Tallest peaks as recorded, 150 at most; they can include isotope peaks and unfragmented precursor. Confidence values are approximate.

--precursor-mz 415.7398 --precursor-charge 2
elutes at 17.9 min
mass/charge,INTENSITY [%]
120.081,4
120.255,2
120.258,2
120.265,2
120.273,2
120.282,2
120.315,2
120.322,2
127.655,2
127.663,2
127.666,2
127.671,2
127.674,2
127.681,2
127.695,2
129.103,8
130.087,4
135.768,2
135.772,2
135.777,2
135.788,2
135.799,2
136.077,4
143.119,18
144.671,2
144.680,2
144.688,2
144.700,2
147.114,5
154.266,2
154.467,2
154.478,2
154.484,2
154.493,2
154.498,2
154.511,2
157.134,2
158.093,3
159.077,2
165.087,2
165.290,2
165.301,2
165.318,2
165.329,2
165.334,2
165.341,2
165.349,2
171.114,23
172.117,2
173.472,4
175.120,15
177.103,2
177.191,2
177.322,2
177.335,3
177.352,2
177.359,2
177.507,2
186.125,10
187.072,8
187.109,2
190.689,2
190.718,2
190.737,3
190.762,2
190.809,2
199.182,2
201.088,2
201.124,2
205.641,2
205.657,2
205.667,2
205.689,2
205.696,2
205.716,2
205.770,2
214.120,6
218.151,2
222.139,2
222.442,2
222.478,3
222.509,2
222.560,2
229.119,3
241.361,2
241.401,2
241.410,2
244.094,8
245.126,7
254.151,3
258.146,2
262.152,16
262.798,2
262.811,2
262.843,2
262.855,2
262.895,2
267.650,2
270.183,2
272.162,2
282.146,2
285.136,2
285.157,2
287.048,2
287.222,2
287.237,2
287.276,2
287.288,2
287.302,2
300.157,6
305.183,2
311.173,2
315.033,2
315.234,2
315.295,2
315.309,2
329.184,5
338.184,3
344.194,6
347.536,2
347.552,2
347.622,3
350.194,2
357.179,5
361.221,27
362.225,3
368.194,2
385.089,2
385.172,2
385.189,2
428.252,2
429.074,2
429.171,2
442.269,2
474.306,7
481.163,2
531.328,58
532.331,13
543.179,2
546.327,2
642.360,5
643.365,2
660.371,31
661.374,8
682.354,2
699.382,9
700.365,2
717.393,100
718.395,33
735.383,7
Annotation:
175.12  y1 +R
262.15  y2 +S
361.22  y3 +V
474.31  y4 +I
531.33  y5 +G
660.37  y6 +E
717.39  y7 +G
171.11  b2 +LG
300.16  b3 +E
357.18  b4 +G
158.09  y1-17
245.13  y2-17
344.19  y3-17
642.36  y6-18
699.38  y7-18
700.37  y7-17
350.19  y7-18^2
282.15  b3-18
143.12  a2
272.16  a3
329.18  a4
159.08  internal-GE-28
187.07  internal-GE
187.11  internal-VS
244.09  internal-GEG
270.18  internal-GIV
172.12  b2+i
362.23  y3+i
532.33  y5+i
643.37  y6-18+i
661.37  y6+i
718.40  y7+i
Proposed peptide: LGEGIVSR
Probability: 99%
Modified residues: none
Chemical formula: C35H63N11O12
Theoretical neutral mass: 829.4658 Da
Precursor error: -0.9 ppm
Residues whose order the peaks leave open: none

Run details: Taxon: Candidatus Kuenenia stuttgartensis. Cell extract of the anammox bacterium Kuenenia stuttgartiensis strain CSTR1 was separated by size exclusion chromatography into 0.5 mL fractions. Each fraction and the crude extract were analysed by shotgun proteomics to map protein elution profiles. Recorded for this sample: run type: fraction series; strain: CSTR1; material: cell extract; extract: size exclusion fraction F3 (0.5 mL); fraction: F3. Digest: trypsin. Spectra were acquired by HCD fragmentation; the instrument was Orbitrap Fusion.